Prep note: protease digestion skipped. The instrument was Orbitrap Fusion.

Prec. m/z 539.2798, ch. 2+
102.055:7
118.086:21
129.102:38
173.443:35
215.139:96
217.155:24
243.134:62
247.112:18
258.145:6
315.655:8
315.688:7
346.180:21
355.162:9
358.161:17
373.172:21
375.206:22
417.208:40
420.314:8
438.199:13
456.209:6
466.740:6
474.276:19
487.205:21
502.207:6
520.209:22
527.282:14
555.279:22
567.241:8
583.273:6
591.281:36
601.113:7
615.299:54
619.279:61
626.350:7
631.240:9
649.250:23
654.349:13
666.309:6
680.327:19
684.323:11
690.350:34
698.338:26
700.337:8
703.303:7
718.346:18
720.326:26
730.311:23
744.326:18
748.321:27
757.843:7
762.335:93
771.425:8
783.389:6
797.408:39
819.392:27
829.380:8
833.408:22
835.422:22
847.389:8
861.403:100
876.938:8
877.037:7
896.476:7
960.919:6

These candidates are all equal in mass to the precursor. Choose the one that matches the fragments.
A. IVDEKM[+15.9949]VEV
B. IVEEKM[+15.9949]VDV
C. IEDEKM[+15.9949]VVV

IEDEKM[+15.9949]VVV, option C. Tally of matched b and y ions: 1 for A, 1 for B and 9 for C.

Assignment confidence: confident
Matched peaks: 118.09 [y1] | 217.16 [y2] | 835.42 [y7] | 243.13 [b2] | 358.16 [b3] | 487.21 [b4] | 615.30 [b5] | 762.34 [b6] | 861.40 [b7] | 771.43 [y7-CH4SO] | 698.34 [b6-CH4SO] | 744.33 [b6-H2O] | 797.41 [b7-CH4SO] | 896.48 [b8-CH4SO] | 215.14 [a2] | 833.41 [a7] | 346.18 [int(M[+15.9949]VV)] | 355.16 [int(DEK-H2O)] | 373.17 [int(DEK)] | 375.21 [int(KM[+15.9949]V)] | 474.28 [int(KM[+15.9949]VV)] | 520.21 [int(DEKM[+15.9949])] | 102.06 [immonium E]